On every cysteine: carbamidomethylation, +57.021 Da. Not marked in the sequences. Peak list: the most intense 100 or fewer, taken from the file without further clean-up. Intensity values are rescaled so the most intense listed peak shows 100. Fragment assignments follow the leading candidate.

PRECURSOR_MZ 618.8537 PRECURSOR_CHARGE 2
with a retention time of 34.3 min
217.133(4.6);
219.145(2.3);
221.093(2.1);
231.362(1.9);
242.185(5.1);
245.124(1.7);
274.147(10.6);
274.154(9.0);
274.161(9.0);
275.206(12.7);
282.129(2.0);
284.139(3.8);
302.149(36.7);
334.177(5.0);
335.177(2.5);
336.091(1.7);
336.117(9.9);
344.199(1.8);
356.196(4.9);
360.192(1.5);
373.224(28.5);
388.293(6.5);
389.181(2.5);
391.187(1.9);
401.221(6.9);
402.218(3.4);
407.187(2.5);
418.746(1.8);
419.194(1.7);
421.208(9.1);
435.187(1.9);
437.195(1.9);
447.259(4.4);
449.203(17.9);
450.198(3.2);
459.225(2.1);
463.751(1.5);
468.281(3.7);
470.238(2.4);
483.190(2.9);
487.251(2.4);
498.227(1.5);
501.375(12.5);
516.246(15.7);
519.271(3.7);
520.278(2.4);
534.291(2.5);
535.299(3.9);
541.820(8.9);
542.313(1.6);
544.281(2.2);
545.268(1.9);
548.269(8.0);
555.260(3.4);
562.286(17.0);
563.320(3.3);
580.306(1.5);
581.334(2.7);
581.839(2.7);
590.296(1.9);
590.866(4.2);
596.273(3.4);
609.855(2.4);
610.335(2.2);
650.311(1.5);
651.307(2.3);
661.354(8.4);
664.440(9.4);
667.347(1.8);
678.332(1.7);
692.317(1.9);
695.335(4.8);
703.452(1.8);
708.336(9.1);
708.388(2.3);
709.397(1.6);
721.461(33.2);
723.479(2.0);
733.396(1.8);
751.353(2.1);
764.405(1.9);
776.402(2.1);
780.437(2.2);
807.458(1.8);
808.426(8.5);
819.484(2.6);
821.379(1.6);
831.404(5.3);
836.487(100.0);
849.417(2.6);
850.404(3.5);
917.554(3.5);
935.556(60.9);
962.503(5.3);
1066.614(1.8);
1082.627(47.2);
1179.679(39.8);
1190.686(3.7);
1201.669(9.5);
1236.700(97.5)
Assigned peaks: 275.206 y2 +KK, 388.293 y3 +L, 501.375 y4 +L, 664.440 y5 +Y, 721.461 y6 +G, 836.487 y7 +D, 418.746 y7++, 935.556 y8 +V, 468.281 y8++, 1082.627 y9 +F, 541.820 y9++, 1179.679 y10 +P, 302.149 b3 +GPF, 401.221 b4 +V, 516.246 b5 +D, 849.417 b8 +GYL, 962.503 b9 +L, 917.554 y8-H2O, 581.334 y10-H2O++, 284.139 b3-H2O, 498.227 b5-H2O, 555.260 b6-H2O, 831.404 b8-H2O, 274.154 a3, 373.224 a4, 609.855 prec-H2O++, 610.335 prec-NH3++, 1236.700 prec, 221.093 int GY, 242.185 int LK, 334.177 int GYL, 336.117 int DGY, 344.199 int PFV, 419.194 int FVDG, 435.187 int VDGY, 447.259 int GYLL, 449.203 int DGYL, 459.225 int PFVD, 335.177 int GYL iso1, 581.839 y10-H2O++ iso1
Proposed peptide: GPFVDGYLLKK
Conf.: very strong, 99%
PTMs: none
Error: +1.2 ppm
Intensity explained: 74%
Bond coverage: 9 of 10
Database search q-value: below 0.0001
Organism: Caulobacter vibrioides
Neutral mass: 1235.693 Da

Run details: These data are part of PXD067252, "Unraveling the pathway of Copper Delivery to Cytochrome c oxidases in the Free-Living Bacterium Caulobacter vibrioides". The sample derives from Caulobacter vibrioides NA1000. Experimental condition: strain: NA1000; material: whole cells. Digestion protease: trypsin. MS instrument: timsTOF Pro.